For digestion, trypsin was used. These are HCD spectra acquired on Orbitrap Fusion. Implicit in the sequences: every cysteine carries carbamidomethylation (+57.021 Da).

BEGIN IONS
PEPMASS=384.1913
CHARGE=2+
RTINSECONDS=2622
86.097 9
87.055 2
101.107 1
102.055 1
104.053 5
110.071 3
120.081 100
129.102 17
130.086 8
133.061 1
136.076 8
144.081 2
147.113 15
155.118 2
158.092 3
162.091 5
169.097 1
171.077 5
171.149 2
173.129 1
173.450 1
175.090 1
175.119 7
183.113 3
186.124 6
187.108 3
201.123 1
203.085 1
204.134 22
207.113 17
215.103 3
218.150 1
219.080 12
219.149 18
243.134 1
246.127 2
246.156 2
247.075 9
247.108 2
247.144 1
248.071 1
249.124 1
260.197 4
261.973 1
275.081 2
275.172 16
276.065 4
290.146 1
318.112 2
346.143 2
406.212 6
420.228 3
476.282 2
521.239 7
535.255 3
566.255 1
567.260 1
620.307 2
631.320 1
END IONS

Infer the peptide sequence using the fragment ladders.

A neutral mass of 766.368 Da follows from the precursor at m/z 384.1913 with charge 2+.

y ions: C-terminus first, starting mass water plus a proton (19.018):
y1 147.113: +128.095 = K
y2 204.134: +57.021 = G
y3 275.172: +71.038 = A
y4 406.212: +131.040 = M
y5 521.239: +115.027 = D
y6 620.307: +99.068 = V
From the last y ion to the whole peptide (MH+): 147.07 = F

Match = FVDMAGK, mass (calc.) = 766.368 Da.

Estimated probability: 99%
Matched peaks:
101.107 imm. K
104.053 imm. M
120.081 imm. F
129.102 y1-H2O
130.086 y1-NH3
147.113 y1
175.090 int MA-CO
186.124 y2-H2O
187.108 y2-NH3
203.085 int MA
204.134 y2
215.103 int VD
219.080 int DM-CO
219.149 a2
247.075 int DM
247.144 b2
275.172 y3
318.112 int DMA
346.143 int VDM
406.212 y4
521.239 y5
620.307 y6